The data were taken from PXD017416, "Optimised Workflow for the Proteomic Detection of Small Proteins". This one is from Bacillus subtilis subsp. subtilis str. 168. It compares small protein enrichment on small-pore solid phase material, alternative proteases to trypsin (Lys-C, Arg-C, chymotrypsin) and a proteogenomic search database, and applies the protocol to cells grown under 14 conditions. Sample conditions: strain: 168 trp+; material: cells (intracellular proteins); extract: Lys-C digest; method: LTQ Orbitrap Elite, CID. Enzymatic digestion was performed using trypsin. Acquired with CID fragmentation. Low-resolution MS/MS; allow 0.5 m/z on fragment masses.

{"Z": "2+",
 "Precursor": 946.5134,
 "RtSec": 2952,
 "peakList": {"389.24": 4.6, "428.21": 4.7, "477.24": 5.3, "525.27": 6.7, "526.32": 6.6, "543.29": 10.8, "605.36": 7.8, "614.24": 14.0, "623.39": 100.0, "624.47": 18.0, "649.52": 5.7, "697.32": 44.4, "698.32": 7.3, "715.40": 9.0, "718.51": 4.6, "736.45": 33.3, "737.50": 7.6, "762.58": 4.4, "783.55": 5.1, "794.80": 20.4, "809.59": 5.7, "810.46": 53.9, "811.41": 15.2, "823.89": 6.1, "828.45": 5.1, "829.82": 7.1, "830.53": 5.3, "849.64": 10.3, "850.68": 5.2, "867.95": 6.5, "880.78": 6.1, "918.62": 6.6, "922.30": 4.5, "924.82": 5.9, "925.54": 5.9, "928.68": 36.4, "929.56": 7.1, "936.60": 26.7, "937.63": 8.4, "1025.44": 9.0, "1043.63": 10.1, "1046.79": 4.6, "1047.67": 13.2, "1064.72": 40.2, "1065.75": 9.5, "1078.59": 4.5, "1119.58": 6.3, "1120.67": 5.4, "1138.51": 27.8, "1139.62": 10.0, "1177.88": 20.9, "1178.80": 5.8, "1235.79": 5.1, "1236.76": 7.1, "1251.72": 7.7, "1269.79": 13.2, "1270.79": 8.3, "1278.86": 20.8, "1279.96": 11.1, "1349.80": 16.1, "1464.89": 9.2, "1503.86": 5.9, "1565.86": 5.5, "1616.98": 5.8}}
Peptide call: [+26.0157]-AGTATDATIQSLLPHLEK (confidence 85%)
Precursor mass error: +3.8 ppm
Share of listed intensity explained: 78%
Source protein: 6-phosphogluconate dehydrogenase, NADP(+)-dependent, decarboxylating (gndA, P80859)
Protein positions: 76-93
Neutral mass: 1891.012 Da
Matched peaks:
* 389.24 = y3
* 623.39 = y5
* 736.45 = y6
* 849.64 = y7
* 936.60 = y8
* 1064.72 = y9
* 1177.88 = y10
* 1278.86 = y11
* 1464.89 = y13
* 1565.86 = y14
* 783.55 = y14^2
* 428.21 = b5
* 543.29 = b6
* 614.24 = b7
* 715.40 = b8
* 828.45 = b9
* 1043.63 = b11
* 1269.79 = b13
* 1503.86 = b15
* 1616.98 = b16
* 605.36 = y5-H2O
* 718.51 = y6-H2O
* 918.62 = y8-H2O
* 1046.79 = y9-H2O
* 1047.67 = y9-NH3
* 525.27 = b6-H2O
* 697.32 = b8-H2O
* 810.46 = b9-H2O
* 1025.44 = b11-H2O
* 1138.51 = b12-H2O
* 1251.72 = b13-H2O
* 1349.80 = y12 or b14-NH3
* 624.47 = y5 iso1
* 698.32 = b8-H2O iso1
* 737.50 = y6 iso1
* 811.41 = b9-H2O iso1
* 850.68 = y7 iso1
* 1065.75 = y9 iso1
* 1178.80 = y10 iso1
* 1270.79 = b13 iso1
* 1279.96 = y11 iso1